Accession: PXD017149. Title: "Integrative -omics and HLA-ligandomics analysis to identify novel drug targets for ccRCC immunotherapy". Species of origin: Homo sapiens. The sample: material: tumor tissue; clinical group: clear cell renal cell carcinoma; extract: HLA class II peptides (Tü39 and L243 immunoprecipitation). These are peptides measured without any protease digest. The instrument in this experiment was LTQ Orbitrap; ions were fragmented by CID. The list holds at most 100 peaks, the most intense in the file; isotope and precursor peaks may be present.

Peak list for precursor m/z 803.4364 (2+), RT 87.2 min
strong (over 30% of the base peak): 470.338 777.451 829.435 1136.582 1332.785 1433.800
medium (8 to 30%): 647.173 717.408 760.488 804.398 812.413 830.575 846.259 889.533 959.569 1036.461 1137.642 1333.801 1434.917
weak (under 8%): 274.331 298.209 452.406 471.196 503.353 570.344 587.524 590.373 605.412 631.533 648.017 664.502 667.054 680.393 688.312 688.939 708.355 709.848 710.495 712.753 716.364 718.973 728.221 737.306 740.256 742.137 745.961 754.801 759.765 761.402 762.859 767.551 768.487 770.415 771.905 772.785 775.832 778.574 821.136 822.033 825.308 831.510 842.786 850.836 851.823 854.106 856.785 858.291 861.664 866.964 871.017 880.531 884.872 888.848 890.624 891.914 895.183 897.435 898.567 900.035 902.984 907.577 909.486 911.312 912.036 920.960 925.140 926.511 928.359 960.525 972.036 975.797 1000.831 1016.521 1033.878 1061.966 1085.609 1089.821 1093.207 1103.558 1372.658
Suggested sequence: (pyro)-QGLYDRLPPLPVTPG (high)
PTMs: cyclisation to pyroglutamate on the N-terminus; Formula: C75H116N18O21; Theoretical neutral mass: 1604.8562 Da; Error: +1.2 ppm; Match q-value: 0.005; Protein's organism: Homo sapiens; Residues whose order the peaks leave open: Q1-R6, P9-L10, P11-V12, P14-G15
Marked peaks: 680.393 [y7], 716.364 [b6], 717.408 [b13^2], 777.451 [y8], 812.413 [b7-17], 829.435 [b7], 909.486 [b8-17], 926.511 [b8], 1136.582 [b10], 1332.785 [b12], 1333.801 [b12+i], 1433.800 [b13]